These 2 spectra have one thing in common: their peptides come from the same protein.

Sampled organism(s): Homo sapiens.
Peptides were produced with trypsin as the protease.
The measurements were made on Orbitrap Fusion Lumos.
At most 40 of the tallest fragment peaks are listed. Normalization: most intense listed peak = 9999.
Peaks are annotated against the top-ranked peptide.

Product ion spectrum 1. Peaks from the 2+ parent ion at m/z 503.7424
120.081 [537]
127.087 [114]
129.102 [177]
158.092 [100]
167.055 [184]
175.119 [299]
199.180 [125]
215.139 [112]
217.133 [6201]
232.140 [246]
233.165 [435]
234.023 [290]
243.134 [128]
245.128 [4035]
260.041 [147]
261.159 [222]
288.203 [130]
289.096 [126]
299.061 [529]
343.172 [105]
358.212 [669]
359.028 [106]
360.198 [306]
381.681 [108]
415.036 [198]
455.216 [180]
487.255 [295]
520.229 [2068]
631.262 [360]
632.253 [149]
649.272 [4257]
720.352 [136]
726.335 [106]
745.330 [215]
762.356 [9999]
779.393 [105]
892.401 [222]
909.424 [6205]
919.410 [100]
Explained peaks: imm. F = 120.081 | y1-NH3 = 158.092 | y1 = 175.119 | internal-LE-CO = 215.139 | a2 = 217.133 | y2 = 232.140 | internal-FL-CO = 233.165 | internal-LE = 243.134 | b2 = 245.128 | internal-FL = 261.159 | internal-C[+57.0215]Q = 289.096 | y3-NH3 = 343.172 | b3 = 358.212 | y3 = 360.198 | y6++ = 381.681 | y7++ = 455.216 | b4 = 487.255 | y4 = 520.229 | y5-H2O = 631.262 | y5 = 649.272 | y6-NH3 = 745.330 | y6 = 762.356 | y7-NH3 = 892.401 | y7 = 909.424
Best match: PFLEC[+57.0215]QGR
Estimated confidence: 99%

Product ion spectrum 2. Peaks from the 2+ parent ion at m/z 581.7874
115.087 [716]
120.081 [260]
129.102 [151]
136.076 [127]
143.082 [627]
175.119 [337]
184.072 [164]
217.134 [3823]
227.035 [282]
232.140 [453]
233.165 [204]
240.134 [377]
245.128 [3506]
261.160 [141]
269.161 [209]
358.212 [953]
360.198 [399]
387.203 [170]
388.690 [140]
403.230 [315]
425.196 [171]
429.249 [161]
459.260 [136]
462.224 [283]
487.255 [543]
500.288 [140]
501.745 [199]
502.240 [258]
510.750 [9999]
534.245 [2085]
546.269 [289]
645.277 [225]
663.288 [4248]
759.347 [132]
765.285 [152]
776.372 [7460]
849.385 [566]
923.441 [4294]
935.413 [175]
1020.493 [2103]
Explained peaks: a2 = 115.087 | imm. F = 120.081 | b2 = 143.082 | y1 = 175.119 | internal-PF-CO = 217.134 | y2 = 232.140 | internal-FL-CO = 233.165 | b3 = 240.134 | internal-PF = 245.128 | internal-FL = 261.160 | internal-PFL = 358.212 | y3 = 360.198 | b4 = 387.203 | y6++ = 388.690 | internal-APFL = 429.249 | y7++ = 462.224 | internal-PFLE = 487.255 | b5 = 500.288 | y8-H2O++ = 501.745 | y8-NH3++ = 502.240 | y8++ = 510.750 | y4 = 534.245 | y9++ = 546.269 | y5-H2O = 645.277 | y5 = 663.288 | y6-NH3 = 759.347 | y6 = 776.372 | y7 = 923.441 | y8 = 1020.493
Best match: AAPFLEC[+71.0371]QGR
Estimated confidence: 90%

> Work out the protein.
Collagen alpha-4(IV) chain (COL4A4, P53420).